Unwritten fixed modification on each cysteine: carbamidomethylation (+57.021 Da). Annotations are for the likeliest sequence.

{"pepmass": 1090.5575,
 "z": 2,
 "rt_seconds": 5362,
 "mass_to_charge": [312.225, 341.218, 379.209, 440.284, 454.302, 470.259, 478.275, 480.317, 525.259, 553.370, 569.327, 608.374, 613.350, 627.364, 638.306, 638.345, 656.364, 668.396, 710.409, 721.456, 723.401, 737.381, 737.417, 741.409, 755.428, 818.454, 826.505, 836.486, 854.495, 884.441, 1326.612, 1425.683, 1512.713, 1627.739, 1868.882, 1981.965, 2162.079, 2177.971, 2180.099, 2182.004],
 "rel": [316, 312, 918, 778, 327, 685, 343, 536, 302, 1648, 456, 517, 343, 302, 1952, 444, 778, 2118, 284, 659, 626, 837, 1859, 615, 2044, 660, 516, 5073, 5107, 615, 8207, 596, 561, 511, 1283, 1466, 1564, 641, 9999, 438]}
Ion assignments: 379.209 -> y3 | 478.275 -> y4 | 638.306 -> y5 | 737.381 -> y6 | 884.441 -> y7 | 1326.612 -> y11 | 1425.683 -> y12 | 1512.713 -> y13 | 1627.739 -> y14 | 1868.882 -> y16 | 1981.965 -> y17 | 312.225 -> b3 | 440.284 -> b4 | 553.370 -> b5 | 668.396 -> b6 | 755.428 -> b7 | 854.495 -> b8 | 737.417 -> b7-H2O | 836.486 -> b8-H2O | 826.505 -> a8 | 2180.099 -> parent | 341.218 -> VLQ internal | 454.302 -> VLQL internal | 470.259 -> LQLD internal
Putative peptide: VVLQLDSVPTDEFVCVGFR (prob. 0.99)
Monoisotopic mass: 2179.0983 Da
Share of listed intensity explained: 84%
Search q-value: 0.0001
Protein match: Complement C5 (C5, A0A674CVF2)
Residues: 1474-1492
Order taken from the database: P9-E12, G17-R19

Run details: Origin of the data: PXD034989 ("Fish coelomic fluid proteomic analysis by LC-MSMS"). The digesting enzyme was trypsin. Instrument | timsTOF Pro.